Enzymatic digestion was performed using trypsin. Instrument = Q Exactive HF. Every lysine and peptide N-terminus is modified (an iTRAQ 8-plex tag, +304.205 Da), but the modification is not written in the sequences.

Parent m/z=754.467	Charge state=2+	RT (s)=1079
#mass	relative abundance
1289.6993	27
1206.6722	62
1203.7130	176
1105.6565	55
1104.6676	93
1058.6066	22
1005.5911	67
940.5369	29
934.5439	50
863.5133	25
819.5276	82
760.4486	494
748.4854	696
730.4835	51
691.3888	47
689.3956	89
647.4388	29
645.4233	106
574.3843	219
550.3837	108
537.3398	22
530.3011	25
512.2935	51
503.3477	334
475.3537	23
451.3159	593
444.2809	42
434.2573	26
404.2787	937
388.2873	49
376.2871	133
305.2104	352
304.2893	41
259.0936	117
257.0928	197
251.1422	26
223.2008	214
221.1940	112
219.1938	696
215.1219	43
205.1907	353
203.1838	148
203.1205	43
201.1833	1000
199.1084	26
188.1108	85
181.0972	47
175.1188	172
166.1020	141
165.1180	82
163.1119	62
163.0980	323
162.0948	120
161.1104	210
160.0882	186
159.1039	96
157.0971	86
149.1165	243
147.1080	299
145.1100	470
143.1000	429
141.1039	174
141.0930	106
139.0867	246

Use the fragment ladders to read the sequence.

Precursor: m/z 754.467; charge: 2+; neutral mass: 1506.919 Da.

Take water plus a proton (19.018) as the start and read the y series from the C-terminus:
y1 451.3159: +432.2981 = K(+304.21)
y2 550.3837: +99.0678 = V
y4 748.4854: +198.1017 = a gap that fits P + T (order open)
y5 863.5133: +115.0279 = D
y6 934.5439: +71.0306 = A
y7 1005.5911: +71.0472 = A
y8 1104.6676: +99.0765 = V
From: last y ion; to: whole peptide (MH+); difference: 403.26 = V with the terminal +304.21

Stepping through the b ions from the N-terminus, beginning from a proton (1.007):
b1 404.2787: +403.2714 = V with the terminal +304.21
b2 503.3477: +99.0690 = V
b3 574.3843: +71.0366 = A
b4 645.4233: +71.0390 = A
b5 760.4486: +115.0253 = D

Result: VVAAD<198.1017>VK, incomplete where a mass is shown.

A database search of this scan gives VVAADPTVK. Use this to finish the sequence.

198.1017 Da is PT, whose residues add up to 198.100.
Total: 1506.923 Da calculated, 1506.919 Da from the precursor.

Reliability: very high, 99%
Peak labels:
  404.2787 b1
  748.4854 y4
  451.3159 y1
  760.4486 b5
  305.2104 whole tag
  503.3477 b2
  574.3843 b3
  376.2871 a1
  550.3837 y2
  645.4233 b4
  1104.6676 y8
  1005.5911 y7
  730.4835 y4-H2O
  934.5439 y6
  940.5369 b7-H2O
  863.5133 y5
  475.3537 a2